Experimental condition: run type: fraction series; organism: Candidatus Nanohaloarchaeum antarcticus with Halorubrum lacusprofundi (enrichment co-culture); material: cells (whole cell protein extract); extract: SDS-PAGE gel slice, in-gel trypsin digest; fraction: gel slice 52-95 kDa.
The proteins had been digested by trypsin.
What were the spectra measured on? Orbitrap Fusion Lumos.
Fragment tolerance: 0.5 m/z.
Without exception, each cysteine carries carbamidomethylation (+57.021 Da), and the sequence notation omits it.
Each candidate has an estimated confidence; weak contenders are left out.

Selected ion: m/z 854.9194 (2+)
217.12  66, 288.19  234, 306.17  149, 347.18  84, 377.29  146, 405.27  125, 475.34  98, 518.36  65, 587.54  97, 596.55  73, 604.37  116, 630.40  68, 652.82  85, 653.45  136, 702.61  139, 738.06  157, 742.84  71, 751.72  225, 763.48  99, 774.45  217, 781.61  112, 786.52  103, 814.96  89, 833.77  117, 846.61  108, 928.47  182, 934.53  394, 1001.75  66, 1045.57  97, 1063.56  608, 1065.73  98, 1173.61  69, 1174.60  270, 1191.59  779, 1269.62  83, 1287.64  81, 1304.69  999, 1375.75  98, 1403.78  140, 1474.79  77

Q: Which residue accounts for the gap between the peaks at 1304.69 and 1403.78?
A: Gap 99.09: valine (V), residue mass 99.07.

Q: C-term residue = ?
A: Arginine (R).

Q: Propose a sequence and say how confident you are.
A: FSAVLQECGIEKGDR - 99%

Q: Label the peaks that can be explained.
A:
347.18  y3
475.34  y4
604.37  y5
774.45  y7
934.53  y8
1063.56  y9
1191.59  y10
596.55  y10^2
1304.69  y11
652.82  y11^2
1403.78  y12
702.61  y12^2
1474.79  y13
738.06  y13^2
781.61  y14^2
306.17  b3
405.27  b4
518.36  b5
1045.57  y9-18
1173.61  y10-18
1174.60  y10-17
1287.64  y11-17
217.12  b2-18
288.19  b3-18
377.29  a4

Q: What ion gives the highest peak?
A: The ion y11 accounts for m/z 1304.69: the last 11 residues (LQECGIEKGDR), charge 1+.

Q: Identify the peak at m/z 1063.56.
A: The peak at m/z 1063.56 comes from y9, that is, the last 9 residues (ECGIEKGDR), charge 1+.